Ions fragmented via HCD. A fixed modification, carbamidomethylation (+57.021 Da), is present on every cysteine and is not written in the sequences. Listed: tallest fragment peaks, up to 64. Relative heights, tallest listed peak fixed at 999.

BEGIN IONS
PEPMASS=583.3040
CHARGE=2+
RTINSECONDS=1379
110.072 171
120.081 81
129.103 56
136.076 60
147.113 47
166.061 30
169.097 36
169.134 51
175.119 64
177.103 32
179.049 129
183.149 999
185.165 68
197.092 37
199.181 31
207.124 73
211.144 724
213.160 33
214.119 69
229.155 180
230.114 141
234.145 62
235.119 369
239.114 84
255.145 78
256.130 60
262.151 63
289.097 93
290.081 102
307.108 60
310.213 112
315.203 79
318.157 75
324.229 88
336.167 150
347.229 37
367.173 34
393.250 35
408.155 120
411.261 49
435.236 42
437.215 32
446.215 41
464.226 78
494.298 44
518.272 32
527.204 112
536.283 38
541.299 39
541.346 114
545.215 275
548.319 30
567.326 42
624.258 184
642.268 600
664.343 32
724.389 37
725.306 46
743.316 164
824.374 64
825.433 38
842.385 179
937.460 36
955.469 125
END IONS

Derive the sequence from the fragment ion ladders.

The precursor ion at m/z 583.3040 carries charge 2+, so its neutral mass is 1164.593 Da.

Reading from the C-terminal end, the y series starts at water plus a proton (19.018):
y1 179.049: +160.031 = C(+57.02)
y2 307.108: +128.059 = Q
y3 408.155: +101.047 = T
y4 545.215: +137.060 = H
y5 642.268: +97.053 = P
y6 743.316: +101.048 = T
y7 842.385: +99.069 = V
y8 955.469: +113.084 = L/I
Mass difference, last y ion to MH+: 210.13 = a gap, perhaps L/I + P

For the b series, read from the N-terminus and start from a proton (1.007):
b2 211.144: +210.137 = a gap, perhaps L/I + P
b3 324.229: +113.085 = L/I

The steps fix {210.137}LVTPHTQC, where a mass stands for residues that they leave open. L is written for L/I.

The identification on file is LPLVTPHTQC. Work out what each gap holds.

- LP: calculated 210.137, observed 210.137
Peptide mass: 1164.596 Da (calculated).

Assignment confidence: very strong, 99%
Peak annotations: 110.072 = Imm-H; 179.049 = y1; 183.149 = a2; 185.165 = LV-CO internal; 207.124 = PH-CO internal; 211.144 = b2; 213.160 = LV internal; 230.114 = TQ internal; 235.119 = PH internal; 239.114 = HT internal; 289.097 = y2-H2O; 290.081 = y2-NH3; 307.108 = y2; 310.213 = PLV internal; 318.157 = TPH-H2O internal; 324.229 = b3; 336.167 = TPH internal; 367.173 = HTQ internal; 408.155 = y3; 411.261 = PLVT internal; 435.236 = VTPH internal; 437.215 = TPHT internal; 464.226 = PHTQ internal; 527.204 = y4-H2O; 545.215 = y4; 624.258 = y5-H2O; 642.268 = y5; 725.306 = y6-H2O; 743.316 = y6; 824.374 = y7-H2O; 842.385 = y7; 937.460 = y8-H2O; 955.469 = y8